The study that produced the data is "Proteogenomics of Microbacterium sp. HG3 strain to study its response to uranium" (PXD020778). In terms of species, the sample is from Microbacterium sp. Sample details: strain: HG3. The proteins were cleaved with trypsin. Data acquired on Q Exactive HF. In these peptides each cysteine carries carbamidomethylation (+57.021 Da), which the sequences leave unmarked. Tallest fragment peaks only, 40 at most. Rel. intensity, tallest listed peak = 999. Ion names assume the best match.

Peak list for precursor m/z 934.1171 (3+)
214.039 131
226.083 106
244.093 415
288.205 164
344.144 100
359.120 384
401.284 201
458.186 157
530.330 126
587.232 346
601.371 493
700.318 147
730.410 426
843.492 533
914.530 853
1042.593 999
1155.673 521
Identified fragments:
  1042.593 y9
  914.530 y8
  843.492 y7
  1155.673 y10
  601.371 y5
  730.410 y6
  244.093 b2
  359.120 b3
  587.232 b5
  401.284 y3
  288.205 y2
  458.186 b4
  700.318 b6
  530.330 y4
  226.083 b2-H2O
  344.144 int(EDV)
Rank 1: NEDVEIEEDESENLIQALEAELLR, 99%
Modifications: none | Calculated monoisotopic mass: 2799.3298 Da | Precursor error: -0.1 ppm | Backbone bonds with an ion: 14 of 23 | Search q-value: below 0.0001 | Stretches of unproven order: N1-E2, E7-L14, L23-R24